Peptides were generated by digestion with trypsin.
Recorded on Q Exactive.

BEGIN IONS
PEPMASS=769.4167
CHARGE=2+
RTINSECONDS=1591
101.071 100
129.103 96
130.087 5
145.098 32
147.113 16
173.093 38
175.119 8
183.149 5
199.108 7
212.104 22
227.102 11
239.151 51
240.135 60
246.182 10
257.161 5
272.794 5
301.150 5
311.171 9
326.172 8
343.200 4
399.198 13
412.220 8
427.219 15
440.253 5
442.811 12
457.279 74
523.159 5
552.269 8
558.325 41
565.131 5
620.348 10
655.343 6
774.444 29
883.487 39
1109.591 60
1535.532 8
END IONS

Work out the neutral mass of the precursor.
The neutral mass is 1536.819 Da, from (m/z − 1.00728) × 2.

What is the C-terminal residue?
K (lysine).

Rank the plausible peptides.
TAQKPEPIDTPNVK - 0.99

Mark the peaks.
101.071 -> immonium Q | 129.103 -> y1-H2O | 457.279 -> y4 | 1109.591 -> y10 | 558.325 -> y5 | 883.487 -> y8 | 173.093 -> b2 | 145.098 -> a2 | 212.104 -> internal-PN | 147.113 -> y1 | 427.219 -> internal-PIDT | 227.102 -> internal-PE | 246.182 -> y2 | 311.171 -> internal-PNV | 552.269 -> internal-PEPID | 326.172 -> internal-PID | 412.220 -> b4-NH3 | 199.108 -> internal-TP | 655.343 -> b6 | 257.161 -> internal-QK | 440.253 -> y4-NH3 | 130.087 -> y1-NH3 | 301.150 -> b3 | 343.200 -> y3-NH3

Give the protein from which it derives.
Proline--tRNA ligase (proS, A0A0B7H3D2, Treponema phagedenis), residues 249 to 262.